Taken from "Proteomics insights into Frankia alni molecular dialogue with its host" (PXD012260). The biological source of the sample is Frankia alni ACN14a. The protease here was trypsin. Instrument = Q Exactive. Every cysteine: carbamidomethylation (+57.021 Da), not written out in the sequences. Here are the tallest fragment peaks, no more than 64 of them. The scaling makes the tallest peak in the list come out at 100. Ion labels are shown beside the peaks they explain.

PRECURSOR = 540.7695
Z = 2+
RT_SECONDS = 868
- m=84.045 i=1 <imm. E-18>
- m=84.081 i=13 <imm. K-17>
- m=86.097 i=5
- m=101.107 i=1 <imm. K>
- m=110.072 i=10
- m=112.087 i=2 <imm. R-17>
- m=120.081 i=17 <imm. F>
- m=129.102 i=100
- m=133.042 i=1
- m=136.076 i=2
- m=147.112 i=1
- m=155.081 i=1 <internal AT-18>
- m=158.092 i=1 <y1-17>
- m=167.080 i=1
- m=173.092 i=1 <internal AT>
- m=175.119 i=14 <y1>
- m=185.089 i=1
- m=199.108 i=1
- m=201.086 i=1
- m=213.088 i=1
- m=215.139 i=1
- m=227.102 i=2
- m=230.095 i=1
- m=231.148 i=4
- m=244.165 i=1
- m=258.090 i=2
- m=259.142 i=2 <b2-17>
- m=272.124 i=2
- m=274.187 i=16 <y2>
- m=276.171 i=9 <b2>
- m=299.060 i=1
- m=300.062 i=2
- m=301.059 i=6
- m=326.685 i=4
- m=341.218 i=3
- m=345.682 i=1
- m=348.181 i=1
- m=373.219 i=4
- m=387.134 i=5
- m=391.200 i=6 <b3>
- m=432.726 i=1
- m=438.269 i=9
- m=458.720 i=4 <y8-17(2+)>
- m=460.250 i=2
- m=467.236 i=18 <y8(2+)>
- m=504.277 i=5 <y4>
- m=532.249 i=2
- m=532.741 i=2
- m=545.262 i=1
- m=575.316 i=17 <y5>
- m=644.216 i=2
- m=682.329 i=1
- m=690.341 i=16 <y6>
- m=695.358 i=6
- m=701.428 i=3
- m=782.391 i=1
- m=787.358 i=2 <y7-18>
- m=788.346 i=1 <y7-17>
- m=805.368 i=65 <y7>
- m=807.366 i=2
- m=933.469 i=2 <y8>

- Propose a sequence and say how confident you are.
  1. FKDDATEVR, near certain